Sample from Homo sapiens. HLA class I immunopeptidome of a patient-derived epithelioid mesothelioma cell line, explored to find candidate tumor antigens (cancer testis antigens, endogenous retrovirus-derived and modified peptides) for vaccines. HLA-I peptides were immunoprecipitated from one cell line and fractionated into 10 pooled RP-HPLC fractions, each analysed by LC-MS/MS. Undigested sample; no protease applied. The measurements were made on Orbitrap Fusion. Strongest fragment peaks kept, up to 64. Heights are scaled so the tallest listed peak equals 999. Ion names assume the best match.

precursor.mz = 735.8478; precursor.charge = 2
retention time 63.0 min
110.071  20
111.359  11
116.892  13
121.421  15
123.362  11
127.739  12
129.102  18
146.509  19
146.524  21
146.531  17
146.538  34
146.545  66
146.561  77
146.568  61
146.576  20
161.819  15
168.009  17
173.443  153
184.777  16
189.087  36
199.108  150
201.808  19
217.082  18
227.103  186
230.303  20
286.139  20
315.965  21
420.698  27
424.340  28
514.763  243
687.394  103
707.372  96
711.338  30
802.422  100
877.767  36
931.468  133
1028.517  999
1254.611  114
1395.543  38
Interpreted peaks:
y5	687.394
y6 +D	802.422
y7 +E	931.468
y8 +P	1028.517
y8^2	514.763
y10 +PE	1254.611
b2 +SE	217.082
a2	189.087
a3	286.139
internal EP-CO	199.108
internal EP	227.103
internal PEDNVR	711.338
Suggested sequence: SEPEPEDNVRLW
Certainty: 90%
PTMs: none; Bonds covered: 5 of 11; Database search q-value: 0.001; Precursor neutral mass: 1469.681 Da; Residues whose order the peaks leave open: S1-E2, P3-E4, N8-W12